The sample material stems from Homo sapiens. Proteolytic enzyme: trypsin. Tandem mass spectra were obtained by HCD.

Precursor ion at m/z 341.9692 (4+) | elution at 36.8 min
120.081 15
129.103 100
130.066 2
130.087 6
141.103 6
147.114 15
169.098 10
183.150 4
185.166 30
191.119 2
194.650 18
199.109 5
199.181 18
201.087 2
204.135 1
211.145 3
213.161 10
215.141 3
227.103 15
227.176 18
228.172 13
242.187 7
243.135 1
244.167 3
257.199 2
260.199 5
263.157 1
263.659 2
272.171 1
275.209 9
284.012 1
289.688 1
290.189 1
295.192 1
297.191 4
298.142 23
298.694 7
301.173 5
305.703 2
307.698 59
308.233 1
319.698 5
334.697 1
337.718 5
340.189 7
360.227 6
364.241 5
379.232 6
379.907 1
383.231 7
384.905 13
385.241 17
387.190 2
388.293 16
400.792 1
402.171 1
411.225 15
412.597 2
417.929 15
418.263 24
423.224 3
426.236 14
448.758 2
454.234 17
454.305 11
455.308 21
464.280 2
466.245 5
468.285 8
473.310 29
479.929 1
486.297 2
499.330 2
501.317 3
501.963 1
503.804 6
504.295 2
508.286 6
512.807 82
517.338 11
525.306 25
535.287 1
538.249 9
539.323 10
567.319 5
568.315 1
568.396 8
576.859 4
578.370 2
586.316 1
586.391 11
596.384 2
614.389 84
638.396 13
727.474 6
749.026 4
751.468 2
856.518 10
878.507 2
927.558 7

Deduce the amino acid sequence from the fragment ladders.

The neutral mass calculated from the precursor m/z 341.9692 and charge 4+ is 1363.848 Da.

We read the y series from the C-terminus, starting from water plus a proton (19.018):
y1 147.114: +128.096 = K
y2 275.209: +128.095 = K
y3 388.293: +113.084 = L/I
y4 517.338: +129.045 = E
y5 614.389: +97.051 = P
y6 727.474: +113.085 = L/I
y7 856.518: +129.044 = E
y8 927.558: +71.040 = A
Subtract the last y ion from the whole peptide (MH+): 437.30 = a stretch that the mass alone does not identify

b ions: N-terminus first, starting mass one proton (1.007):
b2 213.161: +212.154 = perhaps L/I + V (order unknown)
b ion 638.396: +425.235 = a stretch that the mass alone does not identify
b ion 751.468: +113.072 = L/I

Given the precursor mass, the b ion at 213.161 and the y ion at 927.558 break bonds that are 225.14 apart: perhaps K + P (order unknown)

The steps fix {212.154}{225.14}AELPELKK, where a mass stands for residues that they leave open. L is written for L/I.

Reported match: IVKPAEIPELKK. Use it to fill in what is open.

The gap of 212.154 is IV, calculated 212.152.
The gap of 225.14 is KP, calculated 225.148.
Its calculated mass is 1363.844 Da, and the precursor gives 1363.848.

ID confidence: high
Peak annotations:
ion	m/z
y(1) +K	147.114
y(2) +K	275.209
y(3) +L	388.293
y(3)^2+	194.650
y(4) +E	517.338
y(5) +P	614.389
y(5)^2+	307.698
y(6) +I	727.474
y(6)^2+	364.241
y(7) +E	856.518
y(8) +A	927.558
y(8)^2+	464.280
y(9)^2+ +P	512.807
y(10)^2+ +K	576.859
y(10)^3+	384.905
y(11)^3+ +V	417.929
b(2) +IV	213.161
b(6)	638.396
b(6)^2+	319.698
b(7) +I	751.468
y(1)-H2O	129.103
y(1)-NH3	130.087
y(2)-H2O	257.199
y(4)-H2O	499.330
y(5)-H2O	596.384
y(5)-H2O^2+	298.694
y(9)-H2O^2+	503.804
y(9)-NH3^2+	504.295
b(4)-NH3^2+	211.145
a(2)	185.166
int. PA-CO	141.103
int. PA	169.098
int. PE-CO	199.109
int. AE	201.087
int. EI-CO	215.141
int. PE	227.103
int. VK	228.172
int. LK	242.187
int. EI	243.135
int. KPA	297.191
int. PAE	298.142
int. EIP	340.189
int. PAEI	411.225
int. KPAE	426.236
int. PELK	468.285
y(10)^3+ 13C	385.241